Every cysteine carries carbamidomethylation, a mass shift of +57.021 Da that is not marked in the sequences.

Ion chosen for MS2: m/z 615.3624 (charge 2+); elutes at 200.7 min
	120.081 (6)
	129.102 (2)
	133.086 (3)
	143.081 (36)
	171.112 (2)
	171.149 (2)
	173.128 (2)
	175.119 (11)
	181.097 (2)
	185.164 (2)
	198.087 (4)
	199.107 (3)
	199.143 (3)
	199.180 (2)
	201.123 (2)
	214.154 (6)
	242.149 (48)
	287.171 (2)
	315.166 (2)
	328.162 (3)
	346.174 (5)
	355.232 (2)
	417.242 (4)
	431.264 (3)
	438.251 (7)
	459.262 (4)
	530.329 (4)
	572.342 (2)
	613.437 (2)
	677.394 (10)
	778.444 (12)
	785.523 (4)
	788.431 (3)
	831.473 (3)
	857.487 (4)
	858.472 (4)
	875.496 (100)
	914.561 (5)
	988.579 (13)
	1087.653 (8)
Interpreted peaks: y1 (175.119) | y3 (417.242) | y4 (530.329) | y5 (677.394) | y6 (778.444) | y7 (875.496) | y7++ (438.251) | y8 (988.579) | y9 (1087.653) | b1 (143.081) | b2 (242.149) | b3 (355.232) | y7-H2O (857.487) | y7-NH3 (858.472) | a2 (214.154) | PT-CO internal (171.112) | PT-H2O internal (181.097) | PT internal (199.107) | PTF internal (346.174) | LPTF internal (459.262) | PTFIL internal (572.342) | immonium F (120.081)
Suggested sequence: (carb)-VVLPTFILER
Estimated confidence: confident
PTMs: carbamylation on the N-terminus; Share of listed intensity explained: 86%; Cleavages seen: 8 of 9; Protein match: Oxysterol-binding protein-related protein 9 (OSBPL9, Q96SU4); Residues: 391-400; Taxon: Homo sapiens; Neutral mass: 1228.710 Da; Order not shown by the fragments: L8-E9

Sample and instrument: Derived from Homo sapiens. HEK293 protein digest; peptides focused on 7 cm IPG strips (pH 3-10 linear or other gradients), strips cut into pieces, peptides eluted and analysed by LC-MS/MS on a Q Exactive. The sample: run type: fraction series; strain: HEK293; material: cells; dose: 250 µg peptide; fraction: 02. Enzymatic digestion was performed using trypsin. Fragmentation = HCD.